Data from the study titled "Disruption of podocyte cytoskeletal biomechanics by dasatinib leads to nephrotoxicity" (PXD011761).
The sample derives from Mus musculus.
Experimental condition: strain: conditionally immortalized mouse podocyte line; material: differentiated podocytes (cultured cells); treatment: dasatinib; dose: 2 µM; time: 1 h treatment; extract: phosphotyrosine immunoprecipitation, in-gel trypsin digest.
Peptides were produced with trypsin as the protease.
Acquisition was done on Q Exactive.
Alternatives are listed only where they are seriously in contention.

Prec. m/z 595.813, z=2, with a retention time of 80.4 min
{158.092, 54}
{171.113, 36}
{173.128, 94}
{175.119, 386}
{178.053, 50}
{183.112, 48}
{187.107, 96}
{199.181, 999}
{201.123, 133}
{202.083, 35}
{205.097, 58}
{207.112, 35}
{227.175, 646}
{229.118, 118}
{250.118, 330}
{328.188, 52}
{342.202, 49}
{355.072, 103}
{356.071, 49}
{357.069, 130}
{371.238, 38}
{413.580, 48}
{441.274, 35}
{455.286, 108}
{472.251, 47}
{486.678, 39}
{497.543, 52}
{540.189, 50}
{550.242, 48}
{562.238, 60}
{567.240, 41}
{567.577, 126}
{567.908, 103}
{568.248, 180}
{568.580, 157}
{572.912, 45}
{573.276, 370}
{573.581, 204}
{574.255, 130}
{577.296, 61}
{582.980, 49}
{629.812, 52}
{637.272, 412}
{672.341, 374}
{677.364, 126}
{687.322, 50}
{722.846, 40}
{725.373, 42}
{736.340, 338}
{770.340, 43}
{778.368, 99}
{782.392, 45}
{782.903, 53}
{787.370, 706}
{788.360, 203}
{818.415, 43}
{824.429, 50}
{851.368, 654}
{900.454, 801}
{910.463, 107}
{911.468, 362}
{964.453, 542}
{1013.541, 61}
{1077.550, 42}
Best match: ILIDVSNNM(ox)R
Confidence in the match: confident
Runners-up: none
Mods: oxidation on M9
Chemical formula: C49H87N15O17S
Monoisotopic mass: 1189.6125 Da
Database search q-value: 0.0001
Protein: Metalloreductase STEAP2 (Steap2, Q8BWB6)
Protein positions: 111-120
Precursor neutral mass: 1189.611 Da
Order not shown by the fragments: N7-M9
Assignments:
{158.092, 54} = y1-NH3
{171.113, 36} = none
{173.128, 94} = none
{175.119, 386} = y1
{178.053, 50} = none
{183.112, 48} = none
{187.107, 96} = none
{199.181, 999} = a2
{201.123, 133} = none
{202.083, 35} = none
{205.097, 58} = none
{207.112, 35} = none
{227.175, 646} = b2
{229.118, 118} = none
{250.118, 330} = none
{328.188, 52} = int IDV
{342.202, 49} = int LID
{355.072, 103} = none
{356.071, 49} = none
{357.069, 130} = none
{371.238, 38} = none
{413.580, 48} = none
{441.274, 35} = int LIDV
{455.286, 108} = b4
{472.251, 47} = none
{486.678, 39} = none
{497.543, 52} = none
{540.189, 50} = none
{550.242, 48} = y4
{562.238, 60} = none
{567.240, 41} = none
{567.577, 126} = none
{567.908, 103} = none
{568.248, 180} = none
{568.580, 157} = none
{572.912, 45} = none
{573.276, 370} = y5-CH4SO
{573.581, 204} = none
{574.255, 130} = none
{577.296, 61} = none
{582.980, 49} = none
{629.812, 52} = none
{637.272, 412} = y5
{672.341, 374} = y6-CH4SO
{677.364, 126} = none
{687.322, 50} = none
{722.846, 40} = none
{725.373, 42} = none
{736.340, 338} = y6
{770.340, 43} = none
{778.368, 99} = none
{782.392, 45} = none
{782.903, 53} = none
{787.370, 706} = y7-CH4SO
{788.360, 203} = none
{818.415, 43} = none
{824.429, 50} = none
{851.368, 654} = y7
{900.454, 801} = y8-CH4SO
{910.463, 107} = none
{911.468, 362} = none
{964.453, 542} = y8
{1013.541, 61} = y9-CH4SO
{1077.550, 42} = none